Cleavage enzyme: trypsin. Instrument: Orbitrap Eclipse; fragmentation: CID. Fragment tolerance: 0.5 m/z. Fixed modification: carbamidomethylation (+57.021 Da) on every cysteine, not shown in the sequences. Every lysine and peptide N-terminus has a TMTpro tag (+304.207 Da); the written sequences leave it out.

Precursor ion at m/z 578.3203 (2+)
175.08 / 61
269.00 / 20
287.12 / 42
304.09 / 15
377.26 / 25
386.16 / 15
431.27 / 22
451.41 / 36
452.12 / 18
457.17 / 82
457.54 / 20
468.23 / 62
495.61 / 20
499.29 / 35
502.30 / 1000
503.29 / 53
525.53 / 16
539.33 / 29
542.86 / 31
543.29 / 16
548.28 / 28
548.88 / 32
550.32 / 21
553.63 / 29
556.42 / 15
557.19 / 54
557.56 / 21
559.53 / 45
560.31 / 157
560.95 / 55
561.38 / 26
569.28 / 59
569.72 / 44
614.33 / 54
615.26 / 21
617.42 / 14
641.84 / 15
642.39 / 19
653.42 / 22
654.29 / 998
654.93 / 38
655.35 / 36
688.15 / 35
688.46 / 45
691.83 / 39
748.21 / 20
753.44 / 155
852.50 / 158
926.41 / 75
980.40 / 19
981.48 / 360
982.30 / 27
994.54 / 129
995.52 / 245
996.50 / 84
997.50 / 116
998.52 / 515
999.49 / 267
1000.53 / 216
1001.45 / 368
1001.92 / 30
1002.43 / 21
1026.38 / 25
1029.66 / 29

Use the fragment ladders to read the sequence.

Precursor: m/z 578.3203; charge: 2+; neutral mass: 1154.626 Da.

y series from the C-terminal end, starting value H2O + H+ (19.018):
y1 175.08: +156.06 = R
y(n) 502.30: +327.22 = an unread stretch
y(n) 688.46: +186.16 = a gap that may be W, or A + D, or E + G, or S + V (this step gives no order)
From the final y ion to the whole peptide (MH+): 467.17 = Y with the terminal +304.21

b ions: N-terminus first, starting mass one proton (1.007):
b1 468.23: +467.22 = Y with the terminal +304.21
b2 539.33: +71.10 = A
b3 654.29: +114.96 = D
b4 753.44: +99.15 = V
b5 852.50: +99.06 = V
b6 981.48: +128.98 = E
Delta mass, final b ion to full peptide (MH+ minus water): 156.14 = R

YADVVER matches; calculated mass 1154.626 Da.

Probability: 0.99
Peak assignments: y1+ = 175.08 | y4+ = 502.30 | y6+ = 688.46 | b1+ = 468.23 | b2+ = 539.33 | b3+ = 654.29 | b4+ = 753.44 | b5+ = 852.50 | b6+ = 981.48 | y2-NH3+ = 287.12 | precursor-H2O++ = 569.28 | y4+ iso1 = 503.29 | b6+ iso1 = 982.30